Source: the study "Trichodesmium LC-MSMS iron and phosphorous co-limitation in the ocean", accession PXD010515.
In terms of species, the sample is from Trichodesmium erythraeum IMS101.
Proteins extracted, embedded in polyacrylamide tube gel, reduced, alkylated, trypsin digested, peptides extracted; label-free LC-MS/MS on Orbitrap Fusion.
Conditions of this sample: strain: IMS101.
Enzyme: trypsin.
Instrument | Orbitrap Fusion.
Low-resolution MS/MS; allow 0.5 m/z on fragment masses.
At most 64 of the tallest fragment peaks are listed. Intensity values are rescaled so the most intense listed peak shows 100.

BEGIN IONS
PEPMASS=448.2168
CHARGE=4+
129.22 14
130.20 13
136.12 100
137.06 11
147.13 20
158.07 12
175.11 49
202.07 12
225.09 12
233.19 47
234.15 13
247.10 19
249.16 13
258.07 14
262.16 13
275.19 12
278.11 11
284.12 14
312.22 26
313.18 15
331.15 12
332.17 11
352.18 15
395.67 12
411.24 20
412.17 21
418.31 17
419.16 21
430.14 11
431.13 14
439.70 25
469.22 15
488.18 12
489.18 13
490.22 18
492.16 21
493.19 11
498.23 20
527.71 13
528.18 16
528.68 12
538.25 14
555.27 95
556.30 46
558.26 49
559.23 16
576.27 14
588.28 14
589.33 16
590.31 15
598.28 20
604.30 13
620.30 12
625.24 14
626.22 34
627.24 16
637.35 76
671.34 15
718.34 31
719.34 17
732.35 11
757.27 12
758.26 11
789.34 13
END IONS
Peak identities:
ion	m/z
immonium Y	136.12
y5	555.27
y1	175.11
y5 13C	556.30
b5-NH3	626.22
y6	718.34
y2	312.22
y4	498.23
y3	411.24
y6 13C	719.34
b5-NH3 13C	627.24
y5-NH3	538.25
b5-H2O	625.24
b4-NH3	489.18
y7	789.34
y1-NH3	158.07
b6-NH3	757.27
b4-H2O	488.18
Best candidate: QYVDHMLNAYGSVHR (99%)
Mods: none
Molecular formula: C78H116N24O23S
Share of listed intensity explained: 40%
Backbone bonds with an ion: 7 of 14
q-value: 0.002
Protein's organism: Trichodesmium erythraeum
Precursor neutral mass: 1788.838 Da